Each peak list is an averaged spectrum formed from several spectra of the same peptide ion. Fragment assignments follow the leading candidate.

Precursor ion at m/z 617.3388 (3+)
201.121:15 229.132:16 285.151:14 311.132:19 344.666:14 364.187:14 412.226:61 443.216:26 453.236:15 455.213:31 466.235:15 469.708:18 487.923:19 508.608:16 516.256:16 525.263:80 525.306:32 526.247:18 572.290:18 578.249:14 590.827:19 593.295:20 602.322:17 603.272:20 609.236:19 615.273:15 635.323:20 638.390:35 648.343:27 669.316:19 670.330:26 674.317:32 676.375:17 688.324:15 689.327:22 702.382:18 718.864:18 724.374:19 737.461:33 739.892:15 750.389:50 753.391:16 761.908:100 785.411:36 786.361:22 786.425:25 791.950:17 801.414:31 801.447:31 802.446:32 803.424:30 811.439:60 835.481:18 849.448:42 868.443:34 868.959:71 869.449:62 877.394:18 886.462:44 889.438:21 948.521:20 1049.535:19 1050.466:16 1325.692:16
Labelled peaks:
| m/z | ion |
|---|---|
| 412.226 | y3 |
| 525.306 | y4 |
| 638.390 | y5 |
| 737.461 | y6 |
| 590.827 | y10++ |
| 648.343 | y11++ |
| 761.908 | y13++ |
| 811.439 | y14++ |
| 868.959 | y15++ |
| 670.330 | b6 |
| 869.449 | b8 |
| 1325.692 | b12 |
| 753.391 | y13-NH3++ |
| 802.446 | y14-H2O++ |
| 201.121 | a2 |
Proposed sequence: LDVNIDKAEDVLIHQK
Confidence in the match: firm, 99%
Residues whose order the peaks leave open: N4-I5, K7-A8, E9-D10, H14-K16

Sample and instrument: The sample comes from Zea mays. MS/MS fragmentation: CID.